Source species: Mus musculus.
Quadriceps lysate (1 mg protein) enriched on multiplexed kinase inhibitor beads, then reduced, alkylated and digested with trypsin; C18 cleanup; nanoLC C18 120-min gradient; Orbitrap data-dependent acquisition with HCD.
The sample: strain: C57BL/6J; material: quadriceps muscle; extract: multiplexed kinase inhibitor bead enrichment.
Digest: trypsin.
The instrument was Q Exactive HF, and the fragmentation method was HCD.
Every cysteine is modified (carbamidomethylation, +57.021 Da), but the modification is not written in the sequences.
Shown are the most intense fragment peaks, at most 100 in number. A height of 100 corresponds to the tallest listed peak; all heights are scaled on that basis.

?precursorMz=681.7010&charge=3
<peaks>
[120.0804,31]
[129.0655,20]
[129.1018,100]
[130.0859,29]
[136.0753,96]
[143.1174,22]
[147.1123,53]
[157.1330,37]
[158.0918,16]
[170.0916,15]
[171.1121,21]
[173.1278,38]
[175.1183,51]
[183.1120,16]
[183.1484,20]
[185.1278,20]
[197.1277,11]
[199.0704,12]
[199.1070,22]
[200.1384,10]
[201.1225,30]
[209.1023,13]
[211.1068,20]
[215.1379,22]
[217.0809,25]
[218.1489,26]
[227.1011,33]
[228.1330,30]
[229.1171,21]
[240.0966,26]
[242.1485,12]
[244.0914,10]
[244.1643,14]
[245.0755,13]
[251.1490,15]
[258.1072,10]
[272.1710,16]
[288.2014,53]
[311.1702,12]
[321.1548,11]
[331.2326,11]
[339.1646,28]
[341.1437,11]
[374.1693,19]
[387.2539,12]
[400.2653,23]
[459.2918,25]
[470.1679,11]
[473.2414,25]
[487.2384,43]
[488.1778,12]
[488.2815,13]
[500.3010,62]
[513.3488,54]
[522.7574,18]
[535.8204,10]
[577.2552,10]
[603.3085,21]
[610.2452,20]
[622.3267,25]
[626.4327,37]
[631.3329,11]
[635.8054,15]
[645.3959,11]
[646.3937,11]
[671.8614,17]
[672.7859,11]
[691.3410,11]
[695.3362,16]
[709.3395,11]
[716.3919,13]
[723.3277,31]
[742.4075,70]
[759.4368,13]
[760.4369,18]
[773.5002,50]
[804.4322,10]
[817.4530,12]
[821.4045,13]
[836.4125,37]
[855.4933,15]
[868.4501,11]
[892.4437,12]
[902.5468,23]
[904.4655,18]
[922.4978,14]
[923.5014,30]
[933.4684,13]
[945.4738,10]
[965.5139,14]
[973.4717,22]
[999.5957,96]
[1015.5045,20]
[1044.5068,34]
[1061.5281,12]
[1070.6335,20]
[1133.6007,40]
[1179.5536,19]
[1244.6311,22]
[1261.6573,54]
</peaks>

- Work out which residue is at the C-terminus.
  Arginine, symbol R.

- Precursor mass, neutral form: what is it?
  2042.081 Da, obtained as 3 × (m/z − 1.00728).

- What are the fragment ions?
  175.1183: y1 +R
272.1710: y2 +P
400.2653: y3 +K
513.3488: y4 +I
626.4327: y5 +I
773.5002: y6 +F
387.2539: y6^2
902.5468: y7 +E
999.5957: y8 +P
500.3010: y8^2
1070.6335: y9 +A
535.8204: y9^2
965.5139: y16^2
229.1171: b2 +LN[Deamidated]
610.2452: b5 +EDH
723.3277: b6 +L
836.4125: b7 +L
973.4717: b8 +H
487.2384: b8^2
1044.5068: b9 +A
522.7574: b9^2
635.8054: b11^2 +PE
709.3395: b12^2 +F
158.0918: y1-17
211.1068: b2-18
201.1225: a2
695.3362: a6
945.4738: a8
374.1693: int(PEF)
120.0804: F immonium

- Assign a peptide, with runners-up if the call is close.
  LN[Deamidated]EDHLLHAPEFIIKPR - 0.85